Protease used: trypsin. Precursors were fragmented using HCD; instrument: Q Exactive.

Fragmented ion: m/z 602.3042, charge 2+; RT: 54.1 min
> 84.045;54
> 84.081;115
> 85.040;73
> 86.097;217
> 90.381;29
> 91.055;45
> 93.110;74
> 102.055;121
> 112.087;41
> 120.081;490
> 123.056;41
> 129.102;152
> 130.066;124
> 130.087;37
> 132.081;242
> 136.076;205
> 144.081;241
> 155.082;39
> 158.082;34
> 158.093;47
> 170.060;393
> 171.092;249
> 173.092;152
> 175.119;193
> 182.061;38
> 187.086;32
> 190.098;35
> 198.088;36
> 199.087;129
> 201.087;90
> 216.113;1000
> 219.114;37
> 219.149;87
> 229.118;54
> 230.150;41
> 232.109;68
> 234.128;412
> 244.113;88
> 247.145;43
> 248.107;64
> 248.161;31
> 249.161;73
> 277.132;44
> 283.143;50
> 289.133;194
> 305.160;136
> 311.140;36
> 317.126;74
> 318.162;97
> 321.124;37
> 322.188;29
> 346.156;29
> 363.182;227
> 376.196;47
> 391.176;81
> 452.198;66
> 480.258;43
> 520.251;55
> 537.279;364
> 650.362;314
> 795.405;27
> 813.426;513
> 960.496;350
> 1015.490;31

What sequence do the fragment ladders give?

Precursor m/z 602.3042, charge 2+, neutral mass 1202.594 Da.

y ions in order from the C-terminus, measured from water plus a proton (19.018):
y1 175.119: +156.101 = R
y2 322.188: +147.069 = F
y4 480.258: +158.070 = a gap that could be A + S, or G + T
y5 537.279: +57.021 = G
y6 650.362: +113.083 = L/I
y7 813.426: +163.064 = Y
y8 960.496: +147.070 = F
Remainder from the last y ion to MH+: 243.11 = W with the terminal +57.02

Result: (+57.02)-WFYLG<gap 158.070>FR, incomplete where a mass is shown. Mass does not tell L from I, so L stands for either.

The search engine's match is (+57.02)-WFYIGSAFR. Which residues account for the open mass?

- SA: calculated 158.069, observed 158.070
The whole peptide comes to 1202.587 Da, against 1202.594 measured.

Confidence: 0.90
Identified fragments: a1 (216.113), y7 (813.426), immonium F (120.081), y5 (537.279), y8 (960.496), y6 (650.362), a2 (363.182), immonium L/I (86.097), immonium Y (136.076), y1 (175.119), y2-NH3 (305.160), b2 (391.176), y5-NH3 (520.251), internal FY-CO (283.143), y1-NH3 (158.093), y3-NH3 (376.196), y4 (480.258), immonium R-NH3 (112.087), internal AF (219.114), internal FY (311.140), y2 (322.188)